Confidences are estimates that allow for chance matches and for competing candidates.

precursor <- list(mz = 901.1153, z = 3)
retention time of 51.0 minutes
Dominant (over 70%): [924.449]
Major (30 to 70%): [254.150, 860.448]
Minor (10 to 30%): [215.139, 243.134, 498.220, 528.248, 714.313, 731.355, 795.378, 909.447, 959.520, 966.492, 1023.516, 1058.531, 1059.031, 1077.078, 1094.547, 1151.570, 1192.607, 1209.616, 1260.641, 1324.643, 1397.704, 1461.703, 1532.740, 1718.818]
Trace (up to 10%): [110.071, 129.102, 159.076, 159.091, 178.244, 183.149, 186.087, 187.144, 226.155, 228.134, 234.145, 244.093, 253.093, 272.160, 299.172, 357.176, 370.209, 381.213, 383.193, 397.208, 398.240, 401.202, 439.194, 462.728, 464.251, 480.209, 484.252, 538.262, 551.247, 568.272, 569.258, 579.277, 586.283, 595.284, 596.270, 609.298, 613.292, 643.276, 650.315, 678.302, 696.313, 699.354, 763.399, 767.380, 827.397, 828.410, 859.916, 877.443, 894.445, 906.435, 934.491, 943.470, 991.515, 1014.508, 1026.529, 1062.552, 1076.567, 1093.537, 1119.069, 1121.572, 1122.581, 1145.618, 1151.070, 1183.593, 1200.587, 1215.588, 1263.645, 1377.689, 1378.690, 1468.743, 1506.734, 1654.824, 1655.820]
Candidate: GTIENAANLVWAHDSVVPLADM(ox)FSK
Estimated probability: 99%
Lower-ranked matches: none close
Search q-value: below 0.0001
Neutral mass: 2700.324 Da
Residues whose order the peaks leave open: G1-T2, N5-A6, A7-L9, S24-K25
Fragment matches: imm H = 110.071, y1-18 = 129.102, b2 = 159.076, imm W = 159.091, int. NA = 186.087, int. TI-28 = 187.144, int. TI = 215.139, int. NL = 228.134, y2 = 234.145, int. IE = 243.134, int. EN = 244.093, int. HD = 253.093, b3-18 = 254.150, b3 = 272.160, int. ANL = 299.172, int. IEN = 357.176, int. AANL = 370.209, y3 = 381.213, b4-18 = 383.193, int. PLAD = 397.208, int. ANLV = 398.240, b4 = 401.202, int. HDSV = 439.194, y8^2 = 462.728, y4-64 = 464.251, b5-17 = 498.220, y4 = 528.248, b6-18 = 568.272, b6-17 = 569.258, y5-64 = 579.277, b6 = 586.283, y5 = 643.276, y6-64 = 650.315, y13-64^2 = 699.354, y6 = 714.313, y13^2 = 731.355, y7-64 = 763.399, y7 = 827.397, y15^2 = 859.916, y8-64 = 860.448, y16-64^2 = 877.443, y8-18 = 906.435, y16^2 = 909.447, y8 = 924.449, y9-64 = 959.520, b10-17 = 966.492, y9 = 1023.516, y19-64^2 = 1026.529, y19^2 = 1058.531, y19^2 isotope = 1059.031, y21-64^2 = 1119.069, y10 = 1122.581, y11-64 = 1145.618, y21^2 = 1151.070, y21^2 isotope = 1151.570, y22-64^2 = 1183.593, y11 = 1209.616, y22^2 = 1215.588, y12-64 = 1260.641, y12 = 1324.643, b13 = 1377.689, b13 isotope = 1378.690, y13-64 = 1397.704, y13 = 1461.703, y14-64 = 1468.743, y14 = 1532.740, y15-64 = 1654.824, y15-64 isotope = 1655.820, y15 = 1718.818

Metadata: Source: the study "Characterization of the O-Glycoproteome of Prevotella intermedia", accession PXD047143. Biological source: Prevotella intermedia ATCC 25611 = DSM 20706. Sample conditions: strain: ATCC 25611. The digesting enzyme was trypsin. MS/MS acquired on Orbitrap Fusion Lumos.